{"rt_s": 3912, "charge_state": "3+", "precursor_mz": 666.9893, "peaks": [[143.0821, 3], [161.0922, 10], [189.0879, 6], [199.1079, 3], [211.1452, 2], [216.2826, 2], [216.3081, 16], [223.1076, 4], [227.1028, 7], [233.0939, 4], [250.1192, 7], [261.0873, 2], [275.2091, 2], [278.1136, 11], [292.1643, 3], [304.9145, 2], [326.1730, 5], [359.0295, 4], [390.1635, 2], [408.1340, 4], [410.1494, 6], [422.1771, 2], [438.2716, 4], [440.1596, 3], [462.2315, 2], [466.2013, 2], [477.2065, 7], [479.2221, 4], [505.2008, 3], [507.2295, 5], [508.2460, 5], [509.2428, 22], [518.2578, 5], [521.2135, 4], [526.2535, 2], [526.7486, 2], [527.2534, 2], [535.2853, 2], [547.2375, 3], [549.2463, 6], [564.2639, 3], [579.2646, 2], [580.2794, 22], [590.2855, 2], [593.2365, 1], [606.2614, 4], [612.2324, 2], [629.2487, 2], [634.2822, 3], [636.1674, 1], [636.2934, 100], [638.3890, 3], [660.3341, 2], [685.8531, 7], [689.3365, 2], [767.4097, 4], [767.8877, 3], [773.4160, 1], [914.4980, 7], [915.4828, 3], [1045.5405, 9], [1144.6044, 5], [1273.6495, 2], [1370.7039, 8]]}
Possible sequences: {"TSYNYPEVMFESIYKK": "confident"}
Chemical formula: C93H135N19O28S
Backbone bonds with an ion: 10 of 15
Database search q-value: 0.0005
Species: Hermetia illucens
Measured neutral mass: 1997.946 Da
What each peak is: 275.2091: y_2 | 438.2716: y_3 | 638.3890: y_5 | 914.4980: y_7 | 1045.5405: y_8 | 1144.6044: y_9 | 1273.6495: y_10 | 1370.7039: y_11 | 685.8531: y_11^2 | 189.0879: b_2 | 466.2013: b_4 | 629.2487: b_5 | 612.2324: b_5-NH3 | 161.0922: a_2

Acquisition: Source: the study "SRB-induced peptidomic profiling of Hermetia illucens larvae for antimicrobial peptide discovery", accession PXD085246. The sample derives from Hermetia illucens. Sample conditions: material: whole larvae; time: fifth-instar larvae, 24 h after challenge; treatment: untreated control; extract: 8 M urea lysate, ultrafiltration filtrate (peptides). No protease step here; the peptides were measured undigested. Spectra were acquired by HCD fragmentation; the instrument was Q Exactive HF-X.